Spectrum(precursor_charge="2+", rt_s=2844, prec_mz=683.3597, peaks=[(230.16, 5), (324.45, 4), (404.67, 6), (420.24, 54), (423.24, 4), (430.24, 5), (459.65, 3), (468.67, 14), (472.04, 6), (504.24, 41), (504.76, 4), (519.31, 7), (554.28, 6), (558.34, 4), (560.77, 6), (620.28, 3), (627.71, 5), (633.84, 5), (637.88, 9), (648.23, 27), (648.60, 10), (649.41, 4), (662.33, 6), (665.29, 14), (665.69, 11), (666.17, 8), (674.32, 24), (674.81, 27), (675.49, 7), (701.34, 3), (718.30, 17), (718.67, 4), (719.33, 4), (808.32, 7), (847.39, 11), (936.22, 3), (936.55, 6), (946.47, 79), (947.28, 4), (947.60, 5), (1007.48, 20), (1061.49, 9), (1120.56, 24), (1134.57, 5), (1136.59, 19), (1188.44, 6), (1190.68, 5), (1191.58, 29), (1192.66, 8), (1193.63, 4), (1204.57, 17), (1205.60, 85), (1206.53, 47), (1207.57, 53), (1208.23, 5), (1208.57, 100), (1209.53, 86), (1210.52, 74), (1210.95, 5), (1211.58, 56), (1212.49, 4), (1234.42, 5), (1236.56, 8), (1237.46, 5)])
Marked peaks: 420.24 [b1], 430.24 [y4], 519.31 [b2], 558.34 [y5], 620.28 [a3], 648.23 [b3], 674.32 [precursor-H2O^2+], 701.34 [y6-NH3], 718.30 [y6], 808.32 [b4], 847.39 [y7], 936.55 [b5], 946.47 [y8], 947.28 [y8 13C], 1007.48 [b6], 1120.56 [b7], 1191.58 [b8], 1192.66 [b8 13C]
What it could be:
1. [+304.2071]-DVEC[+57.0215]QALAR, probability 99%
Modified residues: a TMTpro tag on the N-terminus and carbamidomethylation on C4; Calculated monoisotopic mass: 1364.7043 Da; Precursor mass error: +0.4 ppm; Matched intensity: 29%; Cleavages seen: 8 of 8; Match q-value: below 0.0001; From protein: Formyltetrahydrofolate deformylase (purU, A0A291QAR4)

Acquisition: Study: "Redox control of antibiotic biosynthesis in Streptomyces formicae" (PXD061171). organism=Streptomyces formicae. Sample conditions: material: whole-cell biomass; medium: SFM agar; time: 5 days growth. Cleavage enzyme: trypsin. Tandem mass spectra were obtained on Orbitrap Eclipse by means of CID fragmentation. Low-resolution MS/MS; allow 0.5 m/z on fragment masses.